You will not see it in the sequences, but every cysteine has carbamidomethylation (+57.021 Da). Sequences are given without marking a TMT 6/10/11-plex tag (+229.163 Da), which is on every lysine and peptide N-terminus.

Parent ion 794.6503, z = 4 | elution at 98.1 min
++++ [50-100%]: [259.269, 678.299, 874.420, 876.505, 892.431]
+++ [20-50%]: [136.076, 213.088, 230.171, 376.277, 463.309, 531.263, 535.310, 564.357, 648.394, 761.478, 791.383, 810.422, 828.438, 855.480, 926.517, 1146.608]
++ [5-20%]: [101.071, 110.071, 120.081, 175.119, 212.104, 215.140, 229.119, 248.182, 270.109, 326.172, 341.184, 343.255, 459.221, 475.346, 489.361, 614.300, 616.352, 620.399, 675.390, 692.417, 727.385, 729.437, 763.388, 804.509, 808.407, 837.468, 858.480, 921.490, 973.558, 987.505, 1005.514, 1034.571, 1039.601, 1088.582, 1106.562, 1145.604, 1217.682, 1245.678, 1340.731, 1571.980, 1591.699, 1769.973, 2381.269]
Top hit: DADM[Oxidation]ITITGCGNDLIDSVLAYQTSK, secure, 99%
Elemental formula: C129[13C]8H225N31[15N]2O48S2 | Theoretical neutral mass: 3174.5830 Da | Precursor error: -3.4 ppm | Matched intensity: 51% | Cleavages seen: 14 of 24 | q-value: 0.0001 | Protein match: Spore germination lipase LipC (lipC, P42969) | Residues: 71-95 | Organism: Bacillus subtilis | Observed mass: 3174.572 Da
Ion assignments: 101.071 Q immonium | 136.076 Y immonium | 215.140 int(IT) | 229.119 int(DL) | 230.171 tag ion | 376.277 y1 | 463.309 y2 | 531.263 b3 | 564.357 y3 | 614.300 b4-CH4SO | 675.390 y4-NH3 | 678.299 b4 | 692.417 y4 | 727.385 b5-CH4SO | 763.388 a5 | 791.383 b5 | 828.438 b6-CH4SO | 837.468 y5-H2O | 855.480 y5 | 874.420 b6-H2O | 892.431 b6 | 926.517 y6 | 987.505 b7-H2O | 1005.514 b7 | 1039.601 y7 | 1106.562 b8 | 1340.731 y10 | 1591.699 b13-H2O

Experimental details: The sample derives from Bacillus subtilis PY79. The study asks how metabolic differentiation during sporulation, which depends on the mdfA (yjbA) gene, affects the proteome of mature Bacillus subtilis spores. Wild-type and mdfA deletion spores were labelled with two TMT10plex tags (129C and 130N), combined, and split into eight high-pH reversed-phase fractions. Sample conditions: strain: PY79; material: mature spores; extract: high pH reversed-phase peptide fraction; fraction: 4. Digested with trypsin. Instrument used: Orbitrap Fusion.